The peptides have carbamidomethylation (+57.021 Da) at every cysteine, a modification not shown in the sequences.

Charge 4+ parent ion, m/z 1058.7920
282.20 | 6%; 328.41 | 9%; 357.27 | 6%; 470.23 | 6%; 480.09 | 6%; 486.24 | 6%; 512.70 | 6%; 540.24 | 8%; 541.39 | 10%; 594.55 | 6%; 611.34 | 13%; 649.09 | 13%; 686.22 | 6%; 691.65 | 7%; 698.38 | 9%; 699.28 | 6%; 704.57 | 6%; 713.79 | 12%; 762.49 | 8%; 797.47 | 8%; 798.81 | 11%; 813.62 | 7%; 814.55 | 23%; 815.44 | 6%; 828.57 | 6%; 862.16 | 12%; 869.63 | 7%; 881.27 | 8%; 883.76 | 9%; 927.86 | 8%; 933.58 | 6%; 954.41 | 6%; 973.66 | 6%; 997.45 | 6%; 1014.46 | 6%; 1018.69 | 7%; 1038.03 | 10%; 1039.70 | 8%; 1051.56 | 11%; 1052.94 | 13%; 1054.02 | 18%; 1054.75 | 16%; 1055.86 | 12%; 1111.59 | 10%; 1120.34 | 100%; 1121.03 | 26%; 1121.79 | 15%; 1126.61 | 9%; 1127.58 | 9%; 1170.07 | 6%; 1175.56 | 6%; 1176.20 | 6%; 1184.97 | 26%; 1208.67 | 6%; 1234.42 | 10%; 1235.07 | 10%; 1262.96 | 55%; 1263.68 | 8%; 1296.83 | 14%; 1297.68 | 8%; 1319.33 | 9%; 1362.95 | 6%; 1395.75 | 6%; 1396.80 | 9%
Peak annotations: 814.55 y7+, 1120.34 y21++, 1184.97 y22++, 1234.42 y23++, 1362.95 y26++, 611.34 b6+, 797.47 b7+, 1039.70 b9+, 1296.83 b12+, 649.09 b12++, 1395.75 b13+, 883.76 b17++, 357.27 y3-NH3+, 798.81 y15++ or b15++, 1262.96 y24++ or b24++, 1319.33 y25++ or b25++, 1054.75 parent-H2O++++, 815.44 y7+ isotope, 1297.68 b12+ isotope
Plausible peptides: {"VAPETLWELGAEVISIGVEPDGFNINHDVGSTAPETLVQK": "90%"}
Mods: none
Theoretical neutral mass: 4231.1325 Da
Precursor mass error: +1.5 ppm
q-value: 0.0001
Protein match: Phosphoglucosamine mutase (glmM, A9W9G7)
Position in protein: 189-228
Precursor neutral mass: 4231.139 Da
Order taken from the database: V1-L6, E8-L9, G10-E12, S15-G17, P20-A33, P34-K40

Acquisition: Material from Methylorubrum extorquens PA1 was analysed. Recorded for this sample: strain: PA1; material: bacterial cells. Cleaved with trypsin. MS instrument: Orbitrap Fusion | fragmentation: HCD. Fragment masses are of low resolution, good to about 0.5 m/z.